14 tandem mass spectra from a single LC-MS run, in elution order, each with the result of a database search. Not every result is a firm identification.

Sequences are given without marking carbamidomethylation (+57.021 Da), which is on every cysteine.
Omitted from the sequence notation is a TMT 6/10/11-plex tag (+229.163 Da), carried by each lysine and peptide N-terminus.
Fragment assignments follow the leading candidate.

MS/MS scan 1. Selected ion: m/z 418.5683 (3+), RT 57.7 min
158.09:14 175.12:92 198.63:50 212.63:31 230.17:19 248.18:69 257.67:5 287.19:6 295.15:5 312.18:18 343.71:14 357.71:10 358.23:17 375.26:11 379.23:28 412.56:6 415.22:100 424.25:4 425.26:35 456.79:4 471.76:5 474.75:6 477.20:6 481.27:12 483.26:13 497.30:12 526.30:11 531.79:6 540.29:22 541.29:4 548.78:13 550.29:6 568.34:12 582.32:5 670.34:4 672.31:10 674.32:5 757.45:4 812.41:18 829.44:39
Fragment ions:
m/z 175.12: y1+ +R
m/z 312.18: y2+ +H
m/z 425.26: y3+ +I
m/z 540.29: y4+ +D
m/z 358.23: b1+ +Q
m/z 257.67: b2++ +R
m/z 357.71: b4++ +AE
m/z 829.44: b5+ +D
m/z 415.22: b5++
m/z 471.76: b6++ +I
m/z 158.09: y1-NH3+
m/z 295.15: y2-NH3+
m/z 497.30: b2-NH3+
m/z 568.34: b3-NH3+
m/z 812.41: b5-NH3+
m/z 412.56: precursor-H2O+++
m/z 230.17: tag ion
First choice: QRAEDIHR
Certainty: 99%
Other contenders: none in contention
Formula: C49[13C]4H89N18[15N]O16 | Matched intensity: 57% | Order not fixed by the main ion series: A3-E4

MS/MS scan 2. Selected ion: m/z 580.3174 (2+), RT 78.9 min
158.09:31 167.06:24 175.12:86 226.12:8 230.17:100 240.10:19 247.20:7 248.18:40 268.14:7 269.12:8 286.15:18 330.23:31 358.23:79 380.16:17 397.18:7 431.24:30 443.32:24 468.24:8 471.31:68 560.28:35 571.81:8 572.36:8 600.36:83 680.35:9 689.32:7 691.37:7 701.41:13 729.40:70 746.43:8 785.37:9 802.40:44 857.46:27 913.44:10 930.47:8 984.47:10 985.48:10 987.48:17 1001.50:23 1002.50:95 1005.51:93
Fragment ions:
m/z 175.12: y1+ +R
m/z 431.24: y3+ +QQ
m/z 560.28: y4+ +E
m/z 689.32: y5+ +E
m/z 802.40: y6+ +L
m/z 358.23: b1+ +Q
m/z 471.31: b2+ +L
m/z 600.36: b3+ +E
m/z 729.40: b4+ +E
m/z 857.46: b5+ +Q
m/z 158.09: y1-NH3+
m/z 286.15: y2-NH3+
m/z 785.37: y6-NH3+
m/z 330.23: a1+
m/z 443.32: a2+
m/z 572.36: a3+
m/z 701.41: a4+
m/z 571.81: precursor-NH3++
m/z 230.17: tag ion
First choice: QLEEQQR
Certainty: 99%
Other contenders: none in contention
Formula: C45[13C]4H83N14[15N]O17 | Matched intensity: 64% | Order not fixed by the main ion series: none

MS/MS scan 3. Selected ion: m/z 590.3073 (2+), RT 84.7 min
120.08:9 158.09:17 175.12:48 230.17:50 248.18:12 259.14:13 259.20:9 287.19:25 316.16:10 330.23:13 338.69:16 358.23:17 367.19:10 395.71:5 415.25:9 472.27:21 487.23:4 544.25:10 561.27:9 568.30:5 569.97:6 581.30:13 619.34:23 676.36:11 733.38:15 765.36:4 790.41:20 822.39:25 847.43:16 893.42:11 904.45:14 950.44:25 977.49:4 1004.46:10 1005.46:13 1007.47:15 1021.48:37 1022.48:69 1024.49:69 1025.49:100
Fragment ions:
m/z 175.12: y1+ +R
m/z 561.27: y7+
m/z 765.36: y9+ +GF
m/z 822.39: y10+ +G
m/z 893.42: y11+ +A
m/z 287.19: b1+ +G
m/z 358.23: b2+ +A
m/z 415.25: b3+ +G
m/z 472.27: b4+ +G
m/z 619.34: b5+ +F
m/z 676.36: b6+ +G
m/z 733.38: b7+ +G
m/z 790.41: b8+ +G
m/z 847.43: b9+ +G
m/z 904.45: b10+ +G
m/z 158.09: y1-NH3+
m/z 259.14: y2-NH3+
m/z 316.16: y3-NH3+
m/z 487.23: y6-NH3+
m/z 544.25: y7-NH3+
m/z 259.20: a1+
m/z 330.23: a2+
m/z 581.30: precursor-H2O++
m/z 120.08: imm(F)
m/z 230.17: tag ion
First choice: GAGGFGGGGGTR
Certainty: 99%
Other contenders: none in contention
Formula: C46[13C]4H79N16[15N]O16 | Matched intensity: 51% | Order not fixed by the main ion series: none

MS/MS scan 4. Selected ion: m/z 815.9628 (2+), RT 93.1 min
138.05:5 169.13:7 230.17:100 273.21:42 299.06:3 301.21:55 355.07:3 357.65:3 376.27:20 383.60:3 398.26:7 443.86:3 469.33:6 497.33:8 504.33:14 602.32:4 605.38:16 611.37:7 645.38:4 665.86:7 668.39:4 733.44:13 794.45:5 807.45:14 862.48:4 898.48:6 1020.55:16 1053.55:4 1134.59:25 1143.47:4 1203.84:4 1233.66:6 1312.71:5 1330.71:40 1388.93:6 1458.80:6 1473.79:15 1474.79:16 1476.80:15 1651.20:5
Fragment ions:
m/z 376.27: y1+ +K
m/z 504.33: y2+ +Q
m/z 605.38: y3+ +T
m/z 733.44: y4+ +Q
m/z 862.48: y5+ +E
m/z 1020.55: y7+ +GT
m/z 1134.59: y8+ +N
m/z 1233.66: y9+ +V
m/z 1330.71: y10+ +P
m/z 665.86: y10++
m/z 301.21: b1+ +A
m/z 398.26: b2+ +P
m/z 497.33: b3+ +V
m/z 611.37: b4+ +N
m/z 668.39: b5+ +G
m/z 898.48: b7+ +TE
m/z 1312.71: y10-H2O+
m/z 273.21: a1+
m/z 469.33: a3+
m/z 807.45: precursor-NH3++
m/z 230.17: tag ion
First choice: APVNGTEQTQK
Certainty: 99%
Other contenders: none in contention
Formula: C64[13C]8H121N17[15N]2O23 | Matched intensity: 78% | Order not fixed by the main ion series: none

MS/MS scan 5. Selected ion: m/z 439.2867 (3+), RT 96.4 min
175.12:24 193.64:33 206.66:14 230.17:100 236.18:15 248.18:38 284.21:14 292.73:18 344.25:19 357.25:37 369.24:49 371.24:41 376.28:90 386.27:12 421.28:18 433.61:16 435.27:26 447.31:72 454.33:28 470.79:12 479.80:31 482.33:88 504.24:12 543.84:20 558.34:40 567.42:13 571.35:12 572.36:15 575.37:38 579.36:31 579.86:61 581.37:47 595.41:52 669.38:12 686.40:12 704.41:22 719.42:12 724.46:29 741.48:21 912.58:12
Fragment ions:
m/z 376.28: y1+ +K
m/z 447.31: y2+ +A
m/z 575.37: y3+ +Q
m/z 704.41: y4+ +E
m/z 386.27: b1+ +R
m/z 193.64: b1++
m/z 741.48: b4+ +LIE
m/z 371.24: b4++
m/z 435.27: b5++ +Q
m/z 470.79: b6++ +A
m/z 558.34: y3-NH3+
m/z 686.40: y4-H2O+
m/z 482.33: b2-NH3+
m/z 595.41: b3-NH3+
m/z 724.46: b4-NH3+
m/z 433.61: precursor-NH3+++
m/z 230.17: tag ion
First choice: RLIEQAK
Certainty: 50%
Other contenders: RLLEQAK (confidence 50%)

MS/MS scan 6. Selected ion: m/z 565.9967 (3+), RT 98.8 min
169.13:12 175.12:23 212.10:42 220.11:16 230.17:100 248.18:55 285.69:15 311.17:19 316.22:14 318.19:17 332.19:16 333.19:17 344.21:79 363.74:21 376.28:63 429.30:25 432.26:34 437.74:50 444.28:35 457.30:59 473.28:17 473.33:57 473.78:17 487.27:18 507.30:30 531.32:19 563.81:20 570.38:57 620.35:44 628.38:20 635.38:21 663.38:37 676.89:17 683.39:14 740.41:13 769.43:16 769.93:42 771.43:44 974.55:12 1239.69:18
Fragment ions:
m/z 376.28: y1+ +K
m/z 473.33: y2+ +P
m/z 570.38: y3+ +P
m/z 285.69: y3++
m/z 363.74: y4++ +R
m/z 507.30: y7++ +GTE
m/z 1239.69: y9+ +PE
m/z 620.35: y9++
m/z 676.89: y10++ +L
m/z 344.21: b1+ +N
m/z 457.30: b2+ +L
m/z 683.39: b4+ +PE
m/z 740.41: b5+ +G
m/z 563.81: b8++ +TER
m/z 316.22: a1+
m/z 429.30: a2+
m/z 230.17: tag ion
First choice: NLPEGTERPPK
Certainty: 99%
Other contenders: none in contention
Formula: C69[13C]8H128N18[15N]2O22 | Matched intensity: 52% | Order not fixed by the main ion series: P3-E4, T6-E7

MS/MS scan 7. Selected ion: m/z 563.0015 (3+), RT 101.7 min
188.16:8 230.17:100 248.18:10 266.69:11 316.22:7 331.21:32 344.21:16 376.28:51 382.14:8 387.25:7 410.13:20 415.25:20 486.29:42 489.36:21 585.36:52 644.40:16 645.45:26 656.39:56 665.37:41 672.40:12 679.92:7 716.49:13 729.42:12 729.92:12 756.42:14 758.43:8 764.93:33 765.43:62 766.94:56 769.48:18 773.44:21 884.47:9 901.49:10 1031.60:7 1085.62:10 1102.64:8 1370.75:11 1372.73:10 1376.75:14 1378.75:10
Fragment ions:
m/z 376.28: y1+ +K
m/z 266.69: y2++ +R
m/z 331.21: y3++ +E
m/z 1031.60: y6+ +LQE
m/z 1102.64: y7+ +A
m/z 672.40: y10++ +AAV
m/z 344.21: b1+ +N
m/z 415.25: b2+ +A
m/z 486.29: b3+ +A
m/z 585.36: b4+ +V
m/z 656.39: b5+ +A
m/z 769.48: b6+ +L
m/z 644.40: y3-NH3+
m/z 773.44: y4-NH3+
m/z 901.49: y5-NH3+
m/z 1085.62: y7-NH3+
m/z 316.22: a1+
m/z 387.25: a2+
m/z 230.17: tag ion
First choice: NAAVALQEERK
Certainty: 99%
Other contenders: none in contention
Formula: C67[13C]8H129N19[15N]2O22 | Matched intensity: 55% | Order not fixed by the main ion series: Q7-E8

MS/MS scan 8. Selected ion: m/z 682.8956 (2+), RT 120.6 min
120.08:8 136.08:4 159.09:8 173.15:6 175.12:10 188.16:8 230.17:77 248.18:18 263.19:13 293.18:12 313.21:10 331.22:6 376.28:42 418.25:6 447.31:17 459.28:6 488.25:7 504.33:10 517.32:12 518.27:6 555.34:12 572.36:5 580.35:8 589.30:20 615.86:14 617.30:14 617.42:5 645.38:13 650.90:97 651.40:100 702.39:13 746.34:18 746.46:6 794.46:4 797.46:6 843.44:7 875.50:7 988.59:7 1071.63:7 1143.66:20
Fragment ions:
m/z 376.28: y1+ +K
m/z 504.33: y2+ +Q
m/z 617.42: y3+ +I
m/z 746.46: y4+ +E
m/z 875.50: y5+ +E
m/z 988.59: y6+ +L
m/z 555.34: b3-CH4SO+
m/z 797.46: b5-CH4SO+
m/z 650.90: precursor-CH4SO++
m/z 230.17: tag ion
m/z 651.40: precursor-CH4SO++ iso1
First choice: M[+15.9949]LEEIQK
Certainty: 45%
Other contenders: M[+15.9949]IEELQK (confidence 45%)

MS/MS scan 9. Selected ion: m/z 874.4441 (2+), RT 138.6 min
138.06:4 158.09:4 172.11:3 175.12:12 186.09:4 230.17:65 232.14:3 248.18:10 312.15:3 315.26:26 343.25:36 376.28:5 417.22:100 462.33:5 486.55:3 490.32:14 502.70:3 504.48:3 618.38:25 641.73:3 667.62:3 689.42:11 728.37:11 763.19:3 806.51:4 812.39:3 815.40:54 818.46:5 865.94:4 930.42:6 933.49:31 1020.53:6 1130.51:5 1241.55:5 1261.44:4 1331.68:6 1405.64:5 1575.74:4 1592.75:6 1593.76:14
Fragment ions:
m/z 175.12: y1+ +R
m/z 232.14: y2+ +G
m/z 417.22: y4+ +GQ
m/z 728.37: y7+ +PVD
m/z 815.40: y8+ +S
m/z 930.42: y9+ +D
m/z 1130.51: y11+ +AE
m/z 1405.64: y13+ +FQ
m/z 343.25: b1+ +L
m/z 490.32: b2+ +F
m/z 618.38: b3+ +Q
m/z 689.42: b4+ +A
m/z 818.46: b5+ +E
m/z 933.49: b6+ +D
m/z 1020.53: b7+ +S
m/z 1331.68: b10+ +PVD
m/z 158.09: y1-NH3+
m/z 1241.55: y12-NH3+
m/z 315.26: a1+
m/z 462.33: a2+
m/z 865.94: precursor-NH3++
m/z 186.09: int. GQ
m/z 312.15: int. PVD
m/z 230.17: tag ion
First choice: LFQAEDSPVDGQGR
Certainty: 99%
Other contenders: none in contention
Formula: C72[13C]4H119N20[15N]O26 | Matched intensity: 85% | Order not fixed by the main ion series: P8-D10, G11-Q12

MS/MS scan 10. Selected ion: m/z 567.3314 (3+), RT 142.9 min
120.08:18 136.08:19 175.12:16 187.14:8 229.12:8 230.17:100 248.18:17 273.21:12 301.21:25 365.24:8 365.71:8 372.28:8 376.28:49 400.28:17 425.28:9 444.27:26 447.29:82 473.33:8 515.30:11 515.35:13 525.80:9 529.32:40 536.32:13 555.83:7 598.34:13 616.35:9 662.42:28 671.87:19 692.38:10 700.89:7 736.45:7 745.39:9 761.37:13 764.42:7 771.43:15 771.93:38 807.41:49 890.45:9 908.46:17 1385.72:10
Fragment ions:
m/z 376.28: y1+ +K
m/z 447.29: y5++
m/z 301.21: b1+ +A
m/z 400.28: b2+ +V
m/z 529.32: b3+ +E
m/z 692.38: b4+ +Y
m/z 807.41: b5+ +D
m/z 908.46: b6+ +T
m/z 515.35: y2-NH3+
m/z 662.42: y3-NH3+
m/z 890.45: b6-H2O+
m/z 273.21: a1+
m/z 372.28: a2+
m/z 229.12: int. VE
m/z 120.08: imm(F)
m/z 136.08: imm(Y)
m/z 230.17: tag ion
First choice: AVEYDTLFRK
Certainty: 99%
Other contenders: none in contention
Formula: C73[13C]8H128N16[15N]2O21 | Matched intensity: 64% | Order not fixed by the main ion series: L7-R9

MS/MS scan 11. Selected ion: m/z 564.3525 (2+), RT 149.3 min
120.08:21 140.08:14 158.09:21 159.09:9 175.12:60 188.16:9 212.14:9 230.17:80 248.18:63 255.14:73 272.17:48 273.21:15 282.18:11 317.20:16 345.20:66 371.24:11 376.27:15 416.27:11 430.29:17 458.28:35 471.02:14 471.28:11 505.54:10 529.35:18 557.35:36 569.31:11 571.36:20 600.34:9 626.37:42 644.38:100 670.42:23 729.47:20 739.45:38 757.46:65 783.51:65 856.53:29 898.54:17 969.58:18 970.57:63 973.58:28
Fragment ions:
m/z 175.12: y1+ +R
m/z 272.17: y2+ +P
m/z 371.24: y3+ +V
m/z 571.36: y5+ +SL
m/z 670.42: y6+ +V
m/z 783.51: y7+ +I
m/z 345.20: b1+ +D
m/z 458.28: b2+ +I
m/z 557.35: b3+ +V
m/z 644.38: b4+ +S
m/z 757.46: b5+ +L
m/z 856.53: b6+ +V
m/z 158.09: y1-NH3+
m/z 255.14: y2-NH3+
m/z 626.37: b4-H2O+
m/z 739.45: b5-H2O+
m/z 317.20: a1+
m/z 430.29: a2+
m/z 529.35: a3+
m/z 729.47: a5+
m/z 230.17: tag ion
First choice: DIVSLVPR
Certainty: 99%
Other contenders: none in contention
Formula: C48[13C]4H91N12[15N]O14 | Matched intensity: 71% | Order not fixed by the main ion series: none

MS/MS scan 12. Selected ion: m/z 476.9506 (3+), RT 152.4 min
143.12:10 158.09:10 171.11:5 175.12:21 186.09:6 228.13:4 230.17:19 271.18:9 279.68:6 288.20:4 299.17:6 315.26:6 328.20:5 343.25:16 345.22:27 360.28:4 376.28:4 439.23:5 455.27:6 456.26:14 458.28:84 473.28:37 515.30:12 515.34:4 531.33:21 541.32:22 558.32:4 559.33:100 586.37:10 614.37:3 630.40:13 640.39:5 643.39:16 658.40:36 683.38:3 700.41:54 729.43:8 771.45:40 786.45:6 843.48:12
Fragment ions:
m/z 175.12: y1+ +R
m/z 288.20: y2+ +L
m/z 345.22: y3+ +G
m/z 473.28: y4+ +Q
m/z 586.37: y5+ +L
m/z 643.39: y6+ +G
m/z 700.41: y7+ +G
m/z 771.45: y8+ +A
m/z 343.25: b1+ +L
m/z 458.28: b2+ +D
m/z 559.33: b3+ +T
m/z 658.40: b4+ +V
m/z 729.43: b5+ +A
m/z 786.45: b6+ +G
m/z 843.48: b7+ +G
m/z 158.09: y1-NH3+
m/z 271.18: y2-NH3+
m/z 328.20: y3-NH3+
m/z 455.27: y4-H2O+
m/z 456.26: y4-NH3+
m/z 683.38: y7-NH3+
m/z 541.32: b3-H2O+
m/z 640.39: b4-H2O+
m/z 315.26: a1+
m/z 531.33: a3+
m/z 630.40: a4+
m/z 143.12: int. VA-CO
m/z 171.11: int. VA
m/z 186.09: int. QG
m/z 228.13: int. VAG
m/z 299.17: int. GLQ
m/z 230.17: tag ion
First choice: LDTVAGGLQGLR
Certainty: 99%
Other contenders: none in contention
Formula: C59[13C]4H110N17[15N]O19 | Matched intensity: 94% | Order not fixed by the main ion series: none

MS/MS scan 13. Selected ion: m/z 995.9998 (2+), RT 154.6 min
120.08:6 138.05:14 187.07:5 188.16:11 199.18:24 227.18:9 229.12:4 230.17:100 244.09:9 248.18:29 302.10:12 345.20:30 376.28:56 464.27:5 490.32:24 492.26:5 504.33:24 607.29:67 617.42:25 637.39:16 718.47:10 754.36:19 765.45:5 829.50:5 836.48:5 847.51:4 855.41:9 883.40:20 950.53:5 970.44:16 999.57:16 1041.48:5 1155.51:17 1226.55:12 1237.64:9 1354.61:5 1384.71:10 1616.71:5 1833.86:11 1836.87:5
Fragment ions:
m/z 376.28: y1+ +K
m/z 490.32: y2+ +N
m/z 637.39: y3+ +F
m/z 765.45: y4+ +Q
m/z 836.48: y5+ +A
m/z 950.53: y6+ +N
m/z 1237.64: y9+ +ESA
m/z 1384.71: y10+ +F
m/z 345.20: b1+ +D
m/z 492.26: b2+ +F
m/z 607.29: b3+ +D
m/z 754.36: b4+ +F
m/z 883.40: b5+ +E
m/z 970.44: b6+ +S
m/z 1041.48: b7+ +A
m/z 1155.51: b8+ +N
m/z 1226.55: b9+ +A
m/z 1354.61: b10+ +Q
m/z 464.27: a2+
m/z 855.41: a5+
m/z 120.08: imm(F)
m/z 230.17: tag ion
First choice: DFDFESANAQFNK
Certainty: 99%
Other contenders: none in contention
Formula: C84[13C]8H133N19[15N]2O28 | Matched intensity: 67% | Order not fixed by the main ion series: none

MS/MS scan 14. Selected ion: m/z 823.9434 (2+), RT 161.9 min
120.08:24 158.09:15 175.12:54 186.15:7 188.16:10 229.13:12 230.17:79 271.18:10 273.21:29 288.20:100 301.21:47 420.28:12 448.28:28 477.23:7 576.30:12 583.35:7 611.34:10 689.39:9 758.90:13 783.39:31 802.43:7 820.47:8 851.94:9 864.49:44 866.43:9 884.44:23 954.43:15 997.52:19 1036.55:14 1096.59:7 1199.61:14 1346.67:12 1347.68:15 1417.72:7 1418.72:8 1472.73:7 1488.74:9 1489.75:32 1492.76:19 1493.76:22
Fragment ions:
m/z 175.12: y1+ +R
m/z 864.49: y8+
m/z 1036.55: y10+ +GD
m/z 1199.61: y11+ +Y
m/z 1346.67: y12+ +F
m/z 301.21: b1+ +A
m/z 448.28: b2+ +F
m/z 611.34: b3+ +Y
m/z 783.39: b5+ +GD
m/z 884.44: b6+ +T
m/z 997.52: b7+ +L
m/z 1096.59: b8+ +V
m/z 158.09: y1-NH3+
m/z 229.13: y2-NH3+
m/z 866.43: b6-H2O+
m/z 273.21: a1+
m/z 420.28: a2+
m/z 583.35: a3+
m/z 120.08: imm(F)
m/z 230.17: tag ion
m/z 1347.68: y12+ iso1
First choice: AFYGDTLVTGFAR
Certainty: 99%
Other contenders: none in contention
Formula: C74[13C]4H116N17[15N]O21 | Matched intensity: 62% | Order not fixed by the main ion series: G4-D5, T9-A12

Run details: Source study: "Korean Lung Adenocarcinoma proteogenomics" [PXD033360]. The origin of the sample is Homo sapiens. Recorded for this sample: material: lung tissue; clinical group: never-smoker lung adenocarcinoma without EGFR or ALK alteration; extract: tryptic peptides, high-pH reversed-phase fraction, global proteome; fraction: 12. enzyme=trypsin. Which instrument and fragmentation? Q Exactive and HCD.